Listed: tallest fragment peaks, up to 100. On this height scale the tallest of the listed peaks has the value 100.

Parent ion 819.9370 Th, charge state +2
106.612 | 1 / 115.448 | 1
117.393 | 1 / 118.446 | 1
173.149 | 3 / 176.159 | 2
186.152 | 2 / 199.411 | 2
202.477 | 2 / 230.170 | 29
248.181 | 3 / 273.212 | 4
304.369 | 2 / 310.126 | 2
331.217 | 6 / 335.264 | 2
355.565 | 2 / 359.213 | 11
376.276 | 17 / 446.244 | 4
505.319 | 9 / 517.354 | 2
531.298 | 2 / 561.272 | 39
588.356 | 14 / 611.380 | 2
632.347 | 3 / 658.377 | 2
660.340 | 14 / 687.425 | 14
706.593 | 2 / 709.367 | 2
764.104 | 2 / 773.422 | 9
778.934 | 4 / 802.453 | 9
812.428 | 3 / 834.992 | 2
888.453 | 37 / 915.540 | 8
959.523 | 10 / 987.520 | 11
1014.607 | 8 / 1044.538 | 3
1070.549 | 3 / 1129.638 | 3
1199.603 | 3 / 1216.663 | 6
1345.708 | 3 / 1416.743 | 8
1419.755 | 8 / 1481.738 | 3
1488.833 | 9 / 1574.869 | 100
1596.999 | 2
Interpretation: [TMT6plex]-ESDVIDVM[Oxidation]EK[TMT6plex] (99%)
Modified residues: a TMT 6/10/11-plex tag on the N-terminus, oxidation on M8 and a TMT 6/10/11-plex tag on K10 | Molecular formula: C64[13C]8H121N13[15N]2O25S | Precursor mass error: +0.4 ppm | Intensity explained: 58% | Backbone bonds with an ion: 9 of 9 | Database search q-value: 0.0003 | Precursor neutral mass: 1637.859 Da
Interpreted peaks: 561.272 (b3), 888.453 (b6), 230.170 (tag ion), 376.276 (y1), 660.340 (b4), 687.425 (y4-CH4SO), 588.356 (y3-CH4SO), 987.520 (b7), 359.213 (b1), 959.523 (a7), 505.319 (y2), 802.453 (y5-CH4SO), 773.422 (b5), 1014.607 (y7-CH4SO), 915.540 (y6-CH4SO), 331.217 (a1), 1216.663 (y9-CH4SO), 446.244 (b2), 1070.549 (b8-CH4SO), 1129.638 (y8-CH4SO), 1199.603 (b9-CH4SO), 632.347 (a4)

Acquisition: Origin (species): Canis lupus familiaris. Digestion protease: trypsin. The instrument was Orbitrap Fusion Lumos.